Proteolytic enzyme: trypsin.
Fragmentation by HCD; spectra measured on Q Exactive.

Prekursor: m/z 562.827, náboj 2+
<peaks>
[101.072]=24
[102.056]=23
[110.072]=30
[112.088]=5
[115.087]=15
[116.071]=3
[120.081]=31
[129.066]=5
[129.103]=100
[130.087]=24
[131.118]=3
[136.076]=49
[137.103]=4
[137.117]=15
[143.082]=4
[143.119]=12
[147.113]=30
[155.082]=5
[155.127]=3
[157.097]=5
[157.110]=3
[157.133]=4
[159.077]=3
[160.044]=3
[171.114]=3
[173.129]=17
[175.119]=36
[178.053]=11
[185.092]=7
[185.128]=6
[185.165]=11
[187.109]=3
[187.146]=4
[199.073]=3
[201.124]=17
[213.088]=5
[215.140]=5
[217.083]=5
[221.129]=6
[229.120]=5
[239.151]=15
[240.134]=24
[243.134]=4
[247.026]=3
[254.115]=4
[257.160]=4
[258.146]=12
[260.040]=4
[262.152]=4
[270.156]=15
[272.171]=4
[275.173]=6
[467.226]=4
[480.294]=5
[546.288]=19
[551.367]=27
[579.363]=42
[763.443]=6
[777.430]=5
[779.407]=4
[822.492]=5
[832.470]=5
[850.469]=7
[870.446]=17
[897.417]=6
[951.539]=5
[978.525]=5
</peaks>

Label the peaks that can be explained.
imm Q at 101.072, imm R-NH3 at 112.088, y1-H2O at 129.103, y1-NH3 at 130.087, y1 at 147.113, y2-H2O at 257.160, y2-NH3 at 258.146, b2 at 270.156, y2 at 275.173, b4 at 480.294, y5 at 546.288, a5 at 551.367, b5 at 579.363, b7 at 763.443, b8-H2O at 832.470, b8 at 850.469, b9 at 978.525

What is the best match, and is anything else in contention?
[Acetyl]-ARPLVPSSQK (confident, 99%)

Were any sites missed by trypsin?
It has none.

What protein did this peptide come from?
Ubiquitin-conjugating enzyme E2 R1 (CDC34, P49427, Homo sapiens), residues 2 to 11.

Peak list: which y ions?
y1, y2 and y5.

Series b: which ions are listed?
b2, b4, b5, b7, b8 and b9.